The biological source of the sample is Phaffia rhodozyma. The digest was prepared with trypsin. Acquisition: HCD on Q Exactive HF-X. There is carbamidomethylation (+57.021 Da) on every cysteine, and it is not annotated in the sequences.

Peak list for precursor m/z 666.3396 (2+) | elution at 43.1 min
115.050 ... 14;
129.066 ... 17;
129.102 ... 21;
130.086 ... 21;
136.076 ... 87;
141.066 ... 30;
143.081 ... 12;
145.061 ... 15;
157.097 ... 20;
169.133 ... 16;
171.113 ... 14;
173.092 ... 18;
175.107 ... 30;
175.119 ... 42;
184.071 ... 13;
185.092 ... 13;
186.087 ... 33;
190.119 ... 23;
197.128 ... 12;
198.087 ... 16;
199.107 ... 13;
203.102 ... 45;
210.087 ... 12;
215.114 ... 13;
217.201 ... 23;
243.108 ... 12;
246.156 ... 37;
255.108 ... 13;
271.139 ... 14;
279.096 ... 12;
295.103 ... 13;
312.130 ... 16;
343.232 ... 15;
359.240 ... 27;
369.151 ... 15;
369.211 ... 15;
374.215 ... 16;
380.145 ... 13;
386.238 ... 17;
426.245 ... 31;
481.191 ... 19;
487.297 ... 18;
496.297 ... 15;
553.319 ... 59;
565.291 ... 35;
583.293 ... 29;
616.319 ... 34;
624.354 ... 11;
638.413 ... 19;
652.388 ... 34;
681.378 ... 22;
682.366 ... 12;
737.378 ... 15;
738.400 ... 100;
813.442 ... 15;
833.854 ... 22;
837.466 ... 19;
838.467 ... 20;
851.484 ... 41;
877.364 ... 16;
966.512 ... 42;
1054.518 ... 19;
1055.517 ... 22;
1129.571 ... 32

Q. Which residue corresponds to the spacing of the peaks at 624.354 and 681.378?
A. Spacing 57.024 -> glycine (G), residue mass 57.021.

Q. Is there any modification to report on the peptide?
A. No.

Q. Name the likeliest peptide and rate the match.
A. TTYDLGGHLQAR (99%)

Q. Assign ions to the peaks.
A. 175.119 is y1 | 246.156 is y2 | 374.215 is y3 | 487.297 is y4 | 624.354 is y5 | 681.378 is y6 | 738.400 is y7 | 851.484 is y8 | 426.245 is y8^2 | 966.512 is y9 | 1129.571 is y10 | 565.291 is y10^2 | 203.102 is b2 | 481.191 is b4 | 185.092 is b2-18 | 175.107 is a2 | 115.050 is int GG | 171.113 is int LG | 279.096 is int YD | 380.145 is int TYD | 136.076 is imm. Y

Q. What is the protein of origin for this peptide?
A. Small COPII coat GTPase SAR1 (A0A0F7SH71), residues 67 to 78.

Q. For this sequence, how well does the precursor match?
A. A theoretical m/z of 666.3388 puts the error at +1.3 ppm.

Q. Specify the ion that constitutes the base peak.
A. At m/z 738.400 the ion is y7, which denotes the last 7 residues (GGHLQAR), charge 1+.

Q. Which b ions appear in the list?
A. b2 and b4.